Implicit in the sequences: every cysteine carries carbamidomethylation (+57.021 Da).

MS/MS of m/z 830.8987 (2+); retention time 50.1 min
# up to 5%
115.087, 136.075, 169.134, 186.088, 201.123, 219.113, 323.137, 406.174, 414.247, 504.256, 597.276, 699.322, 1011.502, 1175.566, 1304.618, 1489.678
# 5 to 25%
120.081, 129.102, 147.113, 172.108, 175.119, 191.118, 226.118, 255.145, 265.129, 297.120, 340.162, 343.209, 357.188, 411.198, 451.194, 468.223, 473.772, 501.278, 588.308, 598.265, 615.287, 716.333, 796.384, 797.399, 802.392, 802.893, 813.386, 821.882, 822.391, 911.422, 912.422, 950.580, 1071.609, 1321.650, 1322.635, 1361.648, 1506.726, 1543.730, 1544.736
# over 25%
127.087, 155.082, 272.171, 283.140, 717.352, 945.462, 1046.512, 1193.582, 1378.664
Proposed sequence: GPQGQFTLDESSAAPR
Reliability: 0.99
Elemental formula: C70H109N21O26; Mass error: -1.5 ppm; Matched intensity: 77%; From protein: 2Fe-2S iron-sulfur cluster binding domain-containing protein (F7D13_15990, A0ABX6EQ93); Measured neutral mass: 1659.783 Da; Residues whose order the peaks leave open: L8-D9
Ion assignments: y11 at 1193.58 | y10 at 1046.51 | y13 at 1378.66 | y9 at 945.46 | y7 at 717.35 | y2 at 272.17 | b2 at 155.08 | b3 at 283.14 | a2 at 127.09 | internal-PQ at 226.12 | b4 at 340.16 | b5 at 468.22 | y6 at 588.31 | b5-NH3 at 451.19 | y14 at 1506.73 | parent-NH3^2 at 822.39 | y12 at 1321.65 | y3 at 343.21 | y5 at 501.28 | b6 at 615.29 | b6-NH3 at 598.27 | y15^2 iso1 at 802.89 | a3 at 255.15 | y13-NH3 at 1361.65 | y1 at 175.12 | internal-PQGQ at 411.20 | b7 at 716.33 | y15^2 at 802.39 | imm(F) at 120.08 | b3-H2O at 265.13 | y11-H2O at 1175.57 | b6-H2O at 597.28 | internal-QG at 186.09 | y12-NH3 at 1304.62 | y4 at 414.25 | b4-NH3 at 323.14

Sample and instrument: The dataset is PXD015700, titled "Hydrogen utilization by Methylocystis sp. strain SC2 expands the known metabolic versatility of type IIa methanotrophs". Species sampled: Methylocystis hydrogenophila. The protein sample was treated with trypsin for digestion. MS used: Q Exactive.